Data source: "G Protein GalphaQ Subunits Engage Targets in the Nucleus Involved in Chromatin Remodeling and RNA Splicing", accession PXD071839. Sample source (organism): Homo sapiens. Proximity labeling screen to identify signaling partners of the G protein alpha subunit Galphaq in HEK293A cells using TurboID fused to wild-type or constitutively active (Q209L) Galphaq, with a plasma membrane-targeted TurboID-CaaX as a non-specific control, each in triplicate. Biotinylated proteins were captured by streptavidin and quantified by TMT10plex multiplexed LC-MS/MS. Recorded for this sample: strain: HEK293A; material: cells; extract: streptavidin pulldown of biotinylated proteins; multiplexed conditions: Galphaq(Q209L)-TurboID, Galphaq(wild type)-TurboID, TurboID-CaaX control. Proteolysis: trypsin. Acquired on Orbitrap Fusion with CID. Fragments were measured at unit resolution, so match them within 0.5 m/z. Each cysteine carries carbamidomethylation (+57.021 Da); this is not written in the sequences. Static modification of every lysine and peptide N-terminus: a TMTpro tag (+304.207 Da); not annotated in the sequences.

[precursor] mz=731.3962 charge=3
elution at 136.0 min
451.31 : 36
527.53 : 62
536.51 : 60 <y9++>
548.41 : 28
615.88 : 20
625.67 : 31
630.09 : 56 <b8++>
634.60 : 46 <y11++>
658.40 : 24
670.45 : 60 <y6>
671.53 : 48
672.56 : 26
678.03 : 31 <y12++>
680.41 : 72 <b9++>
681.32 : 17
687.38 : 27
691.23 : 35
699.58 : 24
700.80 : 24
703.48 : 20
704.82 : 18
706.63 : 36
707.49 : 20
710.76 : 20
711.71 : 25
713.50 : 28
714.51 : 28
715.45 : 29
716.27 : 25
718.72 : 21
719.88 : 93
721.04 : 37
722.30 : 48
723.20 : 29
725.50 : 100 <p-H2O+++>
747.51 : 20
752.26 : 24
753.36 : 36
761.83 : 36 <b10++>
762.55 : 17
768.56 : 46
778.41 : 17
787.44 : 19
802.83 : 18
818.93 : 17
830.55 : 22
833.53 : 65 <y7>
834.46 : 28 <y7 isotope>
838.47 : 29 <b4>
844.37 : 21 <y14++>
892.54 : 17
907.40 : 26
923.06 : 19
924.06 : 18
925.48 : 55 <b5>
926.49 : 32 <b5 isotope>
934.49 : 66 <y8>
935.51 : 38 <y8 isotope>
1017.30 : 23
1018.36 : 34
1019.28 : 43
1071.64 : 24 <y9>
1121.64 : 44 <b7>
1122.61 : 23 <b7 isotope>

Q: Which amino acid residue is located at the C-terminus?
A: Arginine, R.

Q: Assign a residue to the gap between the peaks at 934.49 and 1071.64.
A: The residue mass of histidine (H) is 137.06, which matches the gap of 137.15.

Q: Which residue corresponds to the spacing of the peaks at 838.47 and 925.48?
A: Taking the difference yields 87.01, in agreement with serine (S), residue mass 87.03.

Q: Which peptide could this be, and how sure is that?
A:
* EAWFSPVHTYPLLATR (confidence 99%)